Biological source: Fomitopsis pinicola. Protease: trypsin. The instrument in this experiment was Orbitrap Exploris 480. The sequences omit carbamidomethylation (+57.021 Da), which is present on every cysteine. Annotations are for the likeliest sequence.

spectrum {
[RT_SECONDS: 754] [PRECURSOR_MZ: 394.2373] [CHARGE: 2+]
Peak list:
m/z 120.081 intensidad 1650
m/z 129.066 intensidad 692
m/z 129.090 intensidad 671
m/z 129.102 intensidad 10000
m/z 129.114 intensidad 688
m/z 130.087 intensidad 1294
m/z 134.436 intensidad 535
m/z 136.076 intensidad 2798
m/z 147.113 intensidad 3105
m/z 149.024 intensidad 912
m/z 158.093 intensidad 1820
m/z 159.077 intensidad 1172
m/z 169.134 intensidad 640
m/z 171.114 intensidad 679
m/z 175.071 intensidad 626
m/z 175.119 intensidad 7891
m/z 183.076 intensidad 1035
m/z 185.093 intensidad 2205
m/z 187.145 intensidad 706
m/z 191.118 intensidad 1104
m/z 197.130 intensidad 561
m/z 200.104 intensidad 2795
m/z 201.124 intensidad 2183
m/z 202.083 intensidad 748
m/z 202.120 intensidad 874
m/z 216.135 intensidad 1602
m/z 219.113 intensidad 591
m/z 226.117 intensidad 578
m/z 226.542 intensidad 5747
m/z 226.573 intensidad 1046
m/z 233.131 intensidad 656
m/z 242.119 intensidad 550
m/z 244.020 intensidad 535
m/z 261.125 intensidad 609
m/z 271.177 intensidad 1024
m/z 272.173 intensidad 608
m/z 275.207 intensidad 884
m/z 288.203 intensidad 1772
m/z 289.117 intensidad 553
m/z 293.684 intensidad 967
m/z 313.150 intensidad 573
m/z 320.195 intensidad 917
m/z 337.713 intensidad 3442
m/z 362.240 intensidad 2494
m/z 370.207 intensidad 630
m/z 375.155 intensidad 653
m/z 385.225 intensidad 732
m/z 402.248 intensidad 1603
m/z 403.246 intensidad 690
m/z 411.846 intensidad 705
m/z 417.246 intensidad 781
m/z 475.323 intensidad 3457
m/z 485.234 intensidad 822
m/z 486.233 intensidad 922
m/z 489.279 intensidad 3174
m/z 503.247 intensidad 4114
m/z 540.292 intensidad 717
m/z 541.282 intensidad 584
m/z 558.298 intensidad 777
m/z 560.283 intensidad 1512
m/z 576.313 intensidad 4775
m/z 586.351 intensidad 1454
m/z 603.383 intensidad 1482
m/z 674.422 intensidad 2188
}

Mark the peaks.
- 147.11: y1
- 275.21: y2
- 362.24: y3
- 475.32: y4
- 603.38: y5
- 674.42: y6
- 337.71: y6++
- 185.09: b2
- 313.15: b3
- 129.10: y1-H2O
- 130.09: y1-NH3
- 586.35: y5-NH3
- 293.68: y5-NH3++
- 385.23: parent-H2O++

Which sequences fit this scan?
[+42.0106]-AAQISKK
How sure: 99%
Close rivals: none

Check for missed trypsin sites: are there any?
Count: 1. Location: after K6.

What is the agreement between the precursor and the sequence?
m/z calculated: 394.2373. Resulting error: +0.1 ppm.